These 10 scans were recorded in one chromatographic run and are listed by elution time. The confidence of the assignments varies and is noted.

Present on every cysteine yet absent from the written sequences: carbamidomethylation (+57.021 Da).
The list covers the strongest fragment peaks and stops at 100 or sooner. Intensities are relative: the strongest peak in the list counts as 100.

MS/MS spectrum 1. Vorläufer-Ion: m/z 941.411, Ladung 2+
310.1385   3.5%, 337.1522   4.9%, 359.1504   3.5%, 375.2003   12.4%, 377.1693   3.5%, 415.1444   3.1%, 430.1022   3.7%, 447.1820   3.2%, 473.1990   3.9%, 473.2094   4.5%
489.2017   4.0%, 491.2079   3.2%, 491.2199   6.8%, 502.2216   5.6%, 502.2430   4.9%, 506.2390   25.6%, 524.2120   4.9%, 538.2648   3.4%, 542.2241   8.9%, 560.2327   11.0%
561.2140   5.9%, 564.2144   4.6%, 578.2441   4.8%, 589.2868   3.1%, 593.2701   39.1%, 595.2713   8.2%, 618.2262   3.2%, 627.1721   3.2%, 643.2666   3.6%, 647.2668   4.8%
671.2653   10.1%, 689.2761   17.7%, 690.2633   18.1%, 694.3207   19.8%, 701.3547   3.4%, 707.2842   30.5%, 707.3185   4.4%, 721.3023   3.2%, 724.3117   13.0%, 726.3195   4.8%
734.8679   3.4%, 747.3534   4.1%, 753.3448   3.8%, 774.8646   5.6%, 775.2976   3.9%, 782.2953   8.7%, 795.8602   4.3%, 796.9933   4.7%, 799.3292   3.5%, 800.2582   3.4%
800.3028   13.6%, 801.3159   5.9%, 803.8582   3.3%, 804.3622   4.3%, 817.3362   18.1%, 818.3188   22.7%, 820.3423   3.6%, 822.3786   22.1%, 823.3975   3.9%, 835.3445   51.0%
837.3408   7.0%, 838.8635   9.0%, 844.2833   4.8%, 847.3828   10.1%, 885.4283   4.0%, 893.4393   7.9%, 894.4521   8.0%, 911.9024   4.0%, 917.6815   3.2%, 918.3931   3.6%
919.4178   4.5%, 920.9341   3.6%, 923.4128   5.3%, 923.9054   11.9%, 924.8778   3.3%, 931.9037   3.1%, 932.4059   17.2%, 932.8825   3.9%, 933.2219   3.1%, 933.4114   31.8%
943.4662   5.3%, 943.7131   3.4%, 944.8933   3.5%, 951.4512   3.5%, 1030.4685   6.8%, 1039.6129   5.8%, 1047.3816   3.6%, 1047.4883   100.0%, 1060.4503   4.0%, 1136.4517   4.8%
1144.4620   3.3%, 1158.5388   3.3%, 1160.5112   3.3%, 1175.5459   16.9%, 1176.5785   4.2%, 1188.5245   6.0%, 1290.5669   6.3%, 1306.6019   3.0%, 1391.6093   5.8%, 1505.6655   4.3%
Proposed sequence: unidentified

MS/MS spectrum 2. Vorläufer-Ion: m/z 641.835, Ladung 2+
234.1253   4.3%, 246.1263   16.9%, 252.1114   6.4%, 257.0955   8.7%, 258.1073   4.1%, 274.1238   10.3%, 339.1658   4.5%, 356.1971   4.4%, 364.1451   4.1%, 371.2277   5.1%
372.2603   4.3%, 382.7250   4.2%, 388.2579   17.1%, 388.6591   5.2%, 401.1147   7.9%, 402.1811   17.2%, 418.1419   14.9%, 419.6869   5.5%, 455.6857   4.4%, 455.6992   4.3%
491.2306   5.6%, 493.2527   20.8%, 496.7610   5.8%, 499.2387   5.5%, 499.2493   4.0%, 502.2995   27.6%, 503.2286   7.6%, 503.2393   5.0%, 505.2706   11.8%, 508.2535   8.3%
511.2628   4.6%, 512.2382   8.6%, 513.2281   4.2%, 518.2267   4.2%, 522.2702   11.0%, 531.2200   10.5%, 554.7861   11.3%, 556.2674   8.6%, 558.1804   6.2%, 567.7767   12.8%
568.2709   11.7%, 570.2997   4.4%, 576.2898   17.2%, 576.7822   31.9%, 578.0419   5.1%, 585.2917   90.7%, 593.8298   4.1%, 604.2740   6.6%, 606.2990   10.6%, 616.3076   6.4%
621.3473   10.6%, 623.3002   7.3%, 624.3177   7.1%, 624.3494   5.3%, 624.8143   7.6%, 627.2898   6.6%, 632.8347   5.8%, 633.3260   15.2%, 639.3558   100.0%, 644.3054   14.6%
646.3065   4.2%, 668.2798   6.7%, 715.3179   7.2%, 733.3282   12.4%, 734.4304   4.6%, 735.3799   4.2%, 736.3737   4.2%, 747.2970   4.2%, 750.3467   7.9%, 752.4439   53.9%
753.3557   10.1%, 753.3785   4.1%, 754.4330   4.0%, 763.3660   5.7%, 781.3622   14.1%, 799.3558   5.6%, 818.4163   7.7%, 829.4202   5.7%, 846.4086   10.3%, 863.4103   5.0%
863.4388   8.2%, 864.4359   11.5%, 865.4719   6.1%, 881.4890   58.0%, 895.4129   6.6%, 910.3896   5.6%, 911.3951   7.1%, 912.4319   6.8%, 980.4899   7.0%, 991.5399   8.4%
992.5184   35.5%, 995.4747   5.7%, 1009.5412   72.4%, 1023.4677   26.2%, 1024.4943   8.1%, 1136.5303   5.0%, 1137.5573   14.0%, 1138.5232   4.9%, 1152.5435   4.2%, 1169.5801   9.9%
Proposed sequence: VPSCSLHNQLK
Estimated confidence: favoured, 75%
Next best: another sequence or form [outside chance, 25%]
Ions assigned: y3-NH3 = 371.2277; y3 = 388.2579; internal LHNQ = 493.2527; y4 = 502.2995; b9-H2O 2+ = 503.2286; b9 2+ = 512.2382; b5 = 531.2200; precursor-H2O 2+ = 632.8347; precursor-NH3 2+ = 633.3260; y5 = 639.3558; b6 = 644.3054; y6 = 752.4439; b7-H2O = 763.3660; b7 = 781.3622; b8 = 895.4129; a9 = 995.4747; b9 = 1023.4677; b10 = 1136.5303

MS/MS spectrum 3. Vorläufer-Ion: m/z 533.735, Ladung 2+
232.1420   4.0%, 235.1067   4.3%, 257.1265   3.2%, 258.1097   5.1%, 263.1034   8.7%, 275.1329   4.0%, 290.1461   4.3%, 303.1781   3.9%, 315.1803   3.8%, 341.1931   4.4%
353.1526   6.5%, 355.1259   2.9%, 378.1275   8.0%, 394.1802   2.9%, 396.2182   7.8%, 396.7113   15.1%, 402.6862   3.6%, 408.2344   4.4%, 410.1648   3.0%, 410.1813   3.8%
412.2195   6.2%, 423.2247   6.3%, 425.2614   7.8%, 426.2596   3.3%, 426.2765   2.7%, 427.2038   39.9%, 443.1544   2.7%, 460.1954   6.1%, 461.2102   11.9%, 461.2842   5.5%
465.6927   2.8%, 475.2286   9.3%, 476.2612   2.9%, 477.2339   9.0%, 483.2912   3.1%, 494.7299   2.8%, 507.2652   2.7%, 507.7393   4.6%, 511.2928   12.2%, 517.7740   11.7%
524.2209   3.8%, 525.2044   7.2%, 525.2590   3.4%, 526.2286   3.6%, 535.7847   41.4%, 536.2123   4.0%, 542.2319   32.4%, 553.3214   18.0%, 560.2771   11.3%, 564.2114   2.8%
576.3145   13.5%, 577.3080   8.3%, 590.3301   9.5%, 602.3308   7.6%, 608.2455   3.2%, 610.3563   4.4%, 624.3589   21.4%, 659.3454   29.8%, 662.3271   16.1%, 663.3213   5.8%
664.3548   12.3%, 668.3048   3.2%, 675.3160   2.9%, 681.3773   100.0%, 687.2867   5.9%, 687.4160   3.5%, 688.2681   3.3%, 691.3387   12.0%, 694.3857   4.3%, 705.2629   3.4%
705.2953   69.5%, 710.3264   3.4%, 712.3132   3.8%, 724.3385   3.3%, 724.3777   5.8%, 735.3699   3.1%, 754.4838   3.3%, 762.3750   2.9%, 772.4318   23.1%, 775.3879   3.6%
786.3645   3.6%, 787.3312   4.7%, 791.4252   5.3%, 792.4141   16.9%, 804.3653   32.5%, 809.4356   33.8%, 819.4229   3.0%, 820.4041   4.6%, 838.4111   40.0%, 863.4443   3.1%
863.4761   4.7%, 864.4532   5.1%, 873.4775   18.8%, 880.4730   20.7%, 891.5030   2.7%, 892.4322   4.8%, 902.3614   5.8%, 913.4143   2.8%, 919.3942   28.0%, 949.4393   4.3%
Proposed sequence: FDVYDHDR
Estimated confidence: secure, 98%
PTMs: none | Residues whose order the peaks leave open: D7-R8
Ions assigned: a2 = 235.1067; b2 = 263.1034; y2 = 290.1461; y5 2+ = 353.1526; y6 2+ = 402.6862; y3-NH3 = 410.1813; y3 = 427.2038; y7 2+ = 460.1954; y4-H2O = 524.2209; y4-NH3 = 525.2044; y4 = 542.2319; y5-H2O = 687.2867; y5-NH3 = 688.2681; y5 = 705.2953; y6-NH3 = 787.3312; y6 = 804.3653; y7-NH3 = 902.3614; y7 = 919.3942

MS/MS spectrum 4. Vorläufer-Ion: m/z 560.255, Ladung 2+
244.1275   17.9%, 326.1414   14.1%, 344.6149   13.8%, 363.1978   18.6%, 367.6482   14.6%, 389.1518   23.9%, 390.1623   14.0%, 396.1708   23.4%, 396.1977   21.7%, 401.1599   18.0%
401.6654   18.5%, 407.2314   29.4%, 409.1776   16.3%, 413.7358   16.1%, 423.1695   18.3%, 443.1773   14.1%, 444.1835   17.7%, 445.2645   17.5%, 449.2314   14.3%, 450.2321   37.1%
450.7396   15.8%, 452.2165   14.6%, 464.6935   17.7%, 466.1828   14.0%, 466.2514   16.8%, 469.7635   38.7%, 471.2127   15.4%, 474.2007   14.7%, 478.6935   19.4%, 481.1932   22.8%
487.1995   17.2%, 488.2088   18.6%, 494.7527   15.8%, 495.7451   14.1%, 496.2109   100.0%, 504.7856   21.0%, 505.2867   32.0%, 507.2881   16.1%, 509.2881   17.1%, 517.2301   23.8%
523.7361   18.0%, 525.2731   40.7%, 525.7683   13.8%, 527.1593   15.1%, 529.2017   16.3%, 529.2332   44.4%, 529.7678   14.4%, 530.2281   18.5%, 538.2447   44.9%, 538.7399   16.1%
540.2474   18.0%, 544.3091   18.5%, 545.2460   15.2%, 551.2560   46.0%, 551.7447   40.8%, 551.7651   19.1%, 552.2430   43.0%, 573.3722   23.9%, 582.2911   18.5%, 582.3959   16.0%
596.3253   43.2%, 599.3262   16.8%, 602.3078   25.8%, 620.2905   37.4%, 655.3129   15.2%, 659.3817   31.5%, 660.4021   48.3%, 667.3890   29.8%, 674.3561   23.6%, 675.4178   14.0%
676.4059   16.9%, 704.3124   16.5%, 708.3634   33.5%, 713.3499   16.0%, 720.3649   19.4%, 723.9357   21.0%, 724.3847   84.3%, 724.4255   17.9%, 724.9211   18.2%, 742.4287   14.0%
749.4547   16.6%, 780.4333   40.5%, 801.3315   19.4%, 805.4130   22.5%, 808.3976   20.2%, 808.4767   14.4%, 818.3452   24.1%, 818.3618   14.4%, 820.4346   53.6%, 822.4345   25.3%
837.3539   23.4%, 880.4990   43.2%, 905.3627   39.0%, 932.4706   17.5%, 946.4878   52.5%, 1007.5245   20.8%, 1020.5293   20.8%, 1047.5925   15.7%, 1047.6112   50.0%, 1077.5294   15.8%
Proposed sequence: unknown

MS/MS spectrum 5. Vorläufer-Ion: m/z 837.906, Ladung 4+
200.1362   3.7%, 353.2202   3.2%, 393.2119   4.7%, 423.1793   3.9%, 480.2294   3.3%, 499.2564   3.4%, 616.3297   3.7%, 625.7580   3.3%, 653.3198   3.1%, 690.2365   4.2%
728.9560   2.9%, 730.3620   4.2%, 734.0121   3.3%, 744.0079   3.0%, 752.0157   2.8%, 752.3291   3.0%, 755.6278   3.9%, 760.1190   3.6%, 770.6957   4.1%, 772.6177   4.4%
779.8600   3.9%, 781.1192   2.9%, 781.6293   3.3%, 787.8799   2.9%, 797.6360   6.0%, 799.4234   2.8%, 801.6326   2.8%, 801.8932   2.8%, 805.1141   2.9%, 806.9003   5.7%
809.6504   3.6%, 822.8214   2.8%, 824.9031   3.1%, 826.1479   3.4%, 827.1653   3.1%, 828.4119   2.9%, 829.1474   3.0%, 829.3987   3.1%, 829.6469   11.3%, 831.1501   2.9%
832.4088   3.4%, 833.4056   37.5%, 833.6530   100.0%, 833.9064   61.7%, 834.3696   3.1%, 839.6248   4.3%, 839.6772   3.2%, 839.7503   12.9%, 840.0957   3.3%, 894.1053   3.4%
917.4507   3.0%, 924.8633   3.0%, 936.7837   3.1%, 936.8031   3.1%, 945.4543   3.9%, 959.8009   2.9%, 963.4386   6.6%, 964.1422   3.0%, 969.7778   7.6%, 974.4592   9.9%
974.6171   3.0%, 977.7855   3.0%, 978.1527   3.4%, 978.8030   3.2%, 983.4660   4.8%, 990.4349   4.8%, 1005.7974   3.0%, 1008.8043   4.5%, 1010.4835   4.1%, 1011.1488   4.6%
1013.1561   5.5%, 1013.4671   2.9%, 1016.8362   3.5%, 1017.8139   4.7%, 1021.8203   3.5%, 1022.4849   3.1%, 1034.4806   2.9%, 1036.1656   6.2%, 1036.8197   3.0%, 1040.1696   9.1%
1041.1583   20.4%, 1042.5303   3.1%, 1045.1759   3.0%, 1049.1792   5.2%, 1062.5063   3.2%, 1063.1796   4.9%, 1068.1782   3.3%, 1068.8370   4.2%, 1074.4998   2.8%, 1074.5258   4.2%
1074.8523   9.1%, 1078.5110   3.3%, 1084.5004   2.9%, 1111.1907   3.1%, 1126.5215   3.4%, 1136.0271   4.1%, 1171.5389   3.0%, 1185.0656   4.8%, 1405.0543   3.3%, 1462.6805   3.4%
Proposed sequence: no confident match

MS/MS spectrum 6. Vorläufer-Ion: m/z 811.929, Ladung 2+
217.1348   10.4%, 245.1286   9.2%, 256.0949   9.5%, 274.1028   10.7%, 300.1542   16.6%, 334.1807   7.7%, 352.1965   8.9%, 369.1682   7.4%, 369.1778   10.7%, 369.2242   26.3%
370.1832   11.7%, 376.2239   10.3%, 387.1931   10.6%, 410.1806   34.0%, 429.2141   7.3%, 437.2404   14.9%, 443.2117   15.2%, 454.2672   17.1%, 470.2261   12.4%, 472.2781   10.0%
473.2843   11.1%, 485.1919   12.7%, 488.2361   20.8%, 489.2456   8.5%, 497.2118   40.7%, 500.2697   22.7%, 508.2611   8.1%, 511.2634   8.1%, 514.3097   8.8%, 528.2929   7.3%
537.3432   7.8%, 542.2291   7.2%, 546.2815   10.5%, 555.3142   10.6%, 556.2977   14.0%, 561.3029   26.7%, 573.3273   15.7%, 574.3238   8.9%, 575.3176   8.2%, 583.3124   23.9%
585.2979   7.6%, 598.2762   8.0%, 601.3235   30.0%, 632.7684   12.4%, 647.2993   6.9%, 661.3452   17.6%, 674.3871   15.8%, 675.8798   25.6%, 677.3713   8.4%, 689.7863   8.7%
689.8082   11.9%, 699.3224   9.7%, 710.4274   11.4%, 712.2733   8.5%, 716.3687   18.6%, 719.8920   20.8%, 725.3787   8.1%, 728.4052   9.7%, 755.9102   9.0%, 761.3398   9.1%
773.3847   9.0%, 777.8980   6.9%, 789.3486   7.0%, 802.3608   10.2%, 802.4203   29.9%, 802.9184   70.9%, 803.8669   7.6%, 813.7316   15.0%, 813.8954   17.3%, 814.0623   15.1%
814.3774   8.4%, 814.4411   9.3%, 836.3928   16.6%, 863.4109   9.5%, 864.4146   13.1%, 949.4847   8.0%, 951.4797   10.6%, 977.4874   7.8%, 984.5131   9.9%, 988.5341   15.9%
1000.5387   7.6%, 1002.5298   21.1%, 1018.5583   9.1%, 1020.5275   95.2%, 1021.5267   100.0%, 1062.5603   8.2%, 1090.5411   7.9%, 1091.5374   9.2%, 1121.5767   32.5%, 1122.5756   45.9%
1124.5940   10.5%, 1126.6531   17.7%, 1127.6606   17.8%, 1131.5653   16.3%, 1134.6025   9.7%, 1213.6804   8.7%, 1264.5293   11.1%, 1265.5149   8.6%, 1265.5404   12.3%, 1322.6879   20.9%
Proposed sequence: NASHSPELILWLDK
Estimated confidence: outside chance, 35%
Next best: NASHSPELIIWLDK [outside chance, 35%]; another sequence or form [outside chance, 30%]
These differ only by I and L, which have the same mass.
Ions assigned (top candidate): a3 = 245.1286; b3-NH3 = 256.0949; b4 = 410.1806; b5 = 497.2118; y9-NH3 2+ = 555.3142; y4 = 561.3029; y5 = 674.3871; y11 2+ = 675.8798; precursor-H2O 2+ = 802.9184; b8 = 836.3928; b9 = 949.4847; b10 = 1062.5603; y9 = 1126.6531; y9 M+1 = 1127.6606; y10 = 1213.6804

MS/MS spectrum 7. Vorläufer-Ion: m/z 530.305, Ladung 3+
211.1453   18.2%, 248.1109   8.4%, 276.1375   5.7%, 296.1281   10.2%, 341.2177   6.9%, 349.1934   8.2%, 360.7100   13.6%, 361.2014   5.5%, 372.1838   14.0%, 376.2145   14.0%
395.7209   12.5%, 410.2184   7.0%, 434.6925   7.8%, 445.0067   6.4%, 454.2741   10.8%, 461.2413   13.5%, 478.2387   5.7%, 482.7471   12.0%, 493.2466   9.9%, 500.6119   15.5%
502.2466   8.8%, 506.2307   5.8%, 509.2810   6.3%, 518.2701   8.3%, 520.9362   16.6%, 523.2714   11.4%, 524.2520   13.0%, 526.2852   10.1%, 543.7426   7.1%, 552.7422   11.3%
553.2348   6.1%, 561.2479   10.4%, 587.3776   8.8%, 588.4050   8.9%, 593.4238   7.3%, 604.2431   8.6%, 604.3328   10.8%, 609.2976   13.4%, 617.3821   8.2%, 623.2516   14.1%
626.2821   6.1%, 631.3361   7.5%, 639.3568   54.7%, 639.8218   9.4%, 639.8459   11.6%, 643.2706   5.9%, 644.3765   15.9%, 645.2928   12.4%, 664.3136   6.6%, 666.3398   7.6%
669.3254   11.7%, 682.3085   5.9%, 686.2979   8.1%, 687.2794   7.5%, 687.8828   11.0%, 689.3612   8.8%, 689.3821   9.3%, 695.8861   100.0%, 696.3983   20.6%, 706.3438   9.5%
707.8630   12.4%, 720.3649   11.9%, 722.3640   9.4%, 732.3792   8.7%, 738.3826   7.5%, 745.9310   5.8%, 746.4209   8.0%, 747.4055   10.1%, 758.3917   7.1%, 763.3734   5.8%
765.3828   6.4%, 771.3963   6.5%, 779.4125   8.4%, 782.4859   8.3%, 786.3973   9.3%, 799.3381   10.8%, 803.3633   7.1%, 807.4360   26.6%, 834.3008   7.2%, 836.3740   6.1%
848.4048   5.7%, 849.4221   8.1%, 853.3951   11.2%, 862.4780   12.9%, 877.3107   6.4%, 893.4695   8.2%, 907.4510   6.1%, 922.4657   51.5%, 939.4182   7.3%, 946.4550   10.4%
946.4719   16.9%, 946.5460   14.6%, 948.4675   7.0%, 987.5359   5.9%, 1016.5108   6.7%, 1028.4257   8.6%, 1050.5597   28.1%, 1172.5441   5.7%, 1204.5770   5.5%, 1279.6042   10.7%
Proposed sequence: VVLGGIKDYINEIR
Estimated confidence: probable, 85%
Next best: another sequence or form [outside chance, 15%]
PTMs: none | Residues whose order the peaks leave open: G4-I6, I10-R14
Ions assigned: internal LGGI = 341.2177; y11 2+ = 639.3568; y5 = 644.3765; y12 2+ = 695.8861; b8 = 782.4859; y6 = 807.4360; y7 = 922.4657; y8 = 1050.5597

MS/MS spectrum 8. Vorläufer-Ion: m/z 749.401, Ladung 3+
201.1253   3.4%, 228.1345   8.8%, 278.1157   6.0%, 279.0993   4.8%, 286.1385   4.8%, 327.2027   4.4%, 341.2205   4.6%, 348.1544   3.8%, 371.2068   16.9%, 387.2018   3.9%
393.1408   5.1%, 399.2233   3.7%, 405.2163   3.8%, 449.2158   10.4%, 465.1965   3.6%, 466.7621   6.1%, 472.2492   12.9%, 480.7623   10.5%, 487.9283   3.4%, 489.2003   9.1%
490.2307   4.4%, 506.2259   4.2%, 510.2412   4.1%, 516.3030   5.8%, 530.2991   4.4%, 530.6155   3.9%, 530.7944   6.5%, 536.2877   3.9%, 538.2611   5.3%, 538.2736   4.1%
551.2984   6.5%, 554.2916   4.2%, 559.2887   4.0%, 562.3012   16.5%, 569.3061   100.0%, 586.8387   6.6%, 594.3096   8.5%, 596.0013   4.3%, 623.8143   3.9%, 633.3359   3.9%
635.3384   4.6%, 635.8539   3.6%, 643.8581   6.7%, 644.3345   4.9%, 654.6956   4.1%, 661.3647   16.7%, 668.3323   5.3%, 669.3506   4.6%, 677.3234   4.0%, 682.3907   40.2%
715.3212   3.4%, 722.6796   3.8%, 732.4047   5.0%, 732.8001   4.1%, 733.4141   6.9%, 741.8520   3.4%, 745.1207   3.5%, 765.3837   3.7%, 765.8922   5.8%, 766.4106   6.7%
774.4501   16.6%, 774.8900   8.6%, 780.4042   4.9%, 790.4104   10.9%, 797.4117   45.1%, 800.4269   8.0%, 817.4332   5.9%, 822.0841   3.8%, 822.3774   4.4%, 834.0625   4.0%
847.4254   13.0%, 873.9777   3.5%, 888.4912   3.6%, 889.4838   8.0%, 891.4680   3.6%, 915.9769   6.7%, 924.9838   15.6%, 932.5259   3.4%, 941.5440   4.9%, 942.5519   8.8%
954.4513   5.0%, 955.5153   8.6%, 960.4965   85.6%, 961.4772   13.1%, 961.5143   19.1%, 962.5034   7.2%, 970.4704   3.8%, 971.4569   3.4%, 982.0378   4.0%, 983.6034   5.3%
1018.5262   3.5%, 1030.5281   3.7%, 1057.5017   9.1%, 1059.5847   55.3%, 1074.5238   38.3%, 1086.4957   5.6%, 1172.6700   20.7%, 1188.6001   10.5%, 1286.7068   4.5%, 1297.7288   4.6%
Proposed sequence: no peptide assigned

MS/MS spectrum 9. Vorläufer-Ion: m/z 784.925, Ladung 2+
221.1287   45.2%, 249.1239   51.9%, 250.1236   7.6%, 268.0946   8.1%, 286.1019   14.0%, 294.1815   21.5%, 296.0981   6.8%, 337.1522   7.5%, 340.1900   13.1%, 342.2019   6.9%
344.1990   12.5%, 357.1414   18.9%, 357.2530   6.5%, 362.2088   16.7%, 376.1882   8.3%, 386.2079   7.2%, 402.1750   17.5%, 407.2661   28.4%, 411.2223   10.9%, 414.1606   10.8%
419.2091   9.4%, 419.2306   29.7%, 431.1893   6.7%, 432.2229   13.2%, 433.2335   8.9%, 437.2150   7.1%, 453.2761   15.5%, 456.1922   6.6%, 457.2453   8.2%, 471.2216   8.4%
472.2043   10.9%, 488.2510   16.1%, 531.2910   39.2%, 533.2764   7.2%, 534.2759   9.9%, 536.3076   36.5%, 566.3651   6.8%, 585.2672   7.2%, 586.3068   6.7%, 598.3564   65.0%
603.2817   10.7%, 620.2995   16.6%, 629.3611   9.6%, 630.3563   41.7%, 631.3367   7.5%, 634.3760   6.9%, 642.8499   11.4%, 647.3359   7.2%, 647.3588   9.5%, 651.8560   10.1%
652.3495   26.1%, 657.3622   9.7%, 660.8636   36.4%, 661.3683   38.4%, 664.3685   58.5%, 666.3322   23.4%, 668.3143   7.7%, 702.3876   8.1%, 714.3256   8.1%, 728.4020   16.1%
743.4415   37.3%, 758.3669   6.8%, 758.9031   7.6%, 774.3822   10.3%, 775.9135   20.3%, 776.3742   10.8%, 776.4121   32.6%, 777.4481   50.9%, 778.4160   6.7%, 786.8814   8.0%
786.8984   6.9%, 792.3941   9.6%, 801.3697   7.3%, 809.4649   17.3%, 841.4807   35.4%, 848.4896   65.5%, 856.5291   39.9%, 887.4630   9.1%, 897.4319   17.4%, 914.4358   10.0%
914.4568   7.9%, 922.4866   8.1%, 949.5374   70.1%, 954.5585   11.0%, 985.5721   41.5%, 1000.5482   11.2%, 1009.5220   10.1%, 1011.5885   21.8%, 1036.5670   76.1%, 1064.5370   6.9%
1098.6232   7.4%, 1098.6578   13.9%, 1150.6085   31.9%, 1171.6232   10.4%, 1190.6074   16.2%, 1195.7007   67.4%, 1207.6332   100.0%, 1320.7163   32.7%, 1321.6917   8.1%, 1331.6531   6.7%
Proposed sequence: DSNGPIELLVVEQR
Estimated confidence: secure, 98%
PTMs: none | Residues whose order the peaks leave open: D1-G4, E12-R14
Ions assigned: internal PIE = 340.1900; y3 = 432.2229; internal PIEL = 453.2761; y4 = 531.2910; y10 2+ = 598.3564; y5 = 630.3563; y6 = 743.4415; precursor-H2O 2+ = 775.9135; precursor-NH3 2+ = 776.4121; y7 = 856.5291; y8 = 985.5721; y9 = 1098.6578; y10 = 1195.7007

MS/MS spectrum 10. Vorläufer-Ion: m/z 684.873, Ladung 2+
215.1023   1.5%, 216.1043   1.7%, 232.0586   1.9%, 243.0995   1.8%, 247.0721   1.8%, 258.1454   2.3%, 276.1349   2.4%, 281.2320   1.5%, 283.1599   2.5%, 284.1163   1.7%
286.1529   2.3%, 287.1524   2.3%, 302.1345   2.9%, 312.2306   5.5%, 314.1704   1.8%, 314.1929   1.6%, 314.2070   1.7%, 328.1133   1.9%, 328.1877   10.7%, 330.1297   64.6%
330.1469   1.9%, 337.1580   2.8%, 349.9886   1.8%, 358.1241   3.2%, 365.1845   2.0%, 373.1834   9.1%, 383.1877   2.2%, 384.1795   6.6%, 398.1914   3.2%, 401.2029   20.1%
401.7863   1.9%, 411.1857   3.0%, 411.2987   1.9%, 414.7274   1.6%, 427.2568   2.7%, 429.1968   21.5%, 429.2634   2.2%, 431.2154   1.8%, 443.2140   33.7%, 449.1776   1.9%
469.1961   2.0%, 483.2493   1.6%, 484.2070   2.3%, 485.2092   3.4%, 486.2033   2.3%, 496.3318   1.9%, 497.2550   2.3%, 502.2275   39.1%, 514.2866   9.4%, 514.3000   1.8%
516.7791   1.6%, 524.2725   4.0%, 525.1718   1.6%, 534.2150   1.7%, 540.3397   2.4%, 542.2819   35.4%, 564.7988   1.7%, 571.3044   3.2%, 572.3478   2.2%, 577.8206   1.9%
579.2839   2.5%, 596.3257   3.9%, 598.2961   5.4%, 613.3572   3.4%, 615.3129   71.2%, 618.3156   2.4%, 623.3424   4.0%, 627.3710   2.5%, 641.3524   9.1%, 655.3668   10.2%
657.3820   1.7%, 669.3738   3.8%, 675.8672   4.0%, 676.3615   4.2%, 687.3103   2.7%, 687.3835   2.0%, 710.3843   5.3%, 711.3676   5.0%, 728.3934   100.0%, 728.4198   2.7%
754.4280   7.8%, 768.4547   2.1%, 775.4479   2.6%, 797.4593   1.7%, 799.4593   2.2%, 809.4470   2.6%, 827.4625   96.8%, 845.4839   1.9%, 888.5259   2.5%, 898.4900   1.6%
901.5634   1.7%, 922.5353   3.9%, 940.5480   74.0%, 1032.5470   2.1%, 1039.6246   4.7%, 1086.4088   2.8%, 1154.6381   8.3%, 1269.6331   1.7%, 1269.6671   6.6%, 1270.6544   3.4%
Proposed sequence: no peptide assigned

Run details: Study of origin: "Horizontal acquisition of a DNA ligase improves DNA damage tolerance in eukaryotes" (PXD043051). Source organism: Adineta vaga. Sample details: material: whole animal soluble protein extract. Digestion protease: trypsin. Instrument: timsTOF Pro.